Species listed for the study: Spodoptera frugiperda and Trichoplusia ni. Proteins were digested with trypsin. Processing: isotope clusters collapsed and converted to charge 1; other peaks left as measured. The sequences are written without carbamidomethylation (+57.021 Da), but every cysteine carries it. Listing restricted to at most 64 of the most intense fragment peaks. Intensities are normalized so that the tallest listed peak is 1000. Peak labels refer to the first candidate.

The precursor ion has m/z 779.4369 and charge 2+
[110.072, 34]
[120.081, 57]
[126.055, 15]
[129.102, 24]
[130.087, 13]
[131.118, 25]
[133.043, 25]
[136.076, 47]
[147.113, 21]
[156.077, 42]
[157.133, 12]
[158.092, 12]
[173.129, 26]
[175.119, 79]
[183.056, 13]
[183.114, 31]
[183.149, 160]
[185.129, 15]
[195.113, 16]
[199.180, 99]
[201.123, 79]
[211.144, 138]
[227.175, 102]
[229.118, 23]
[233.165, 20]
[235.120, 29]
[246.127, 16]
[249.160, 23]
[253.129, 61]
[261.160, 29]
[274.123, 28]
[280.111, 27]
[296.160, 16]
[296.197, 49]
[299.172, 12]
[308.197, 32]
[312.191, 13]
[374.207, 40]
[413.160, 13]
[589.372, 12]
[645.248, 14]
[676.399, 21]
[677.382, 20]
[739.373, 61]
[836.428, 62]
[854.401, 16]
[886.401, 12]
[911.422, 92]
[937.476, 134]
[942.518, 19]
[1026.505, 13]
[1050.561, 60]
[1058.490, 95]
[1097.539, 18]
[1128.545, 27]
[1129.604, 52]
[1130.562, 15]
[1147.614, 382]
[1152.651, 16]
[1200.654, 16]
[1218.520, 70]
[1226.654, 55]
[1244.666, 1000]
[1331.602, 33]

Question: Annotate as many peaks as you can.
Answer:
* 175.119 = y1
* 589.372 = y5
* 676.399 = y6
* 836.428 = y7
* 937.476 = y8
* 1050.561 = y9
* 1147.614 = y10
* 1244.666 = y11
* 201.123 = b2
* 158.092 = y1-NH3
* 1129.604 = y10-H2O
* 1226.654 = y11-H2O
* 183.114 = b2-H2O
* 296.197 = b3-H2O
* 173.129 = a2
* 183.149 = int. LP-CO
* 195.113 = int. PP
* 211.144 = int. LP
* 308.197 = int. LPP
* 312.191 = int. PLT
* 133.043 = imm. C(cam)

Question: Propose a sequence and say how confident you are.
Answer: ISLPPLTCSTLVTR
How sure: 99%
Other candidates: none found

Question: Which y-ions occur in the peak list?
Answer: y1, y5, y6, y7, y8, y9, y10 and y11.

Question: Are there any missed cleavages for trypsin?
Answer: There are none.

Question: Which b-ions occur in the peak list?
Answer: b2.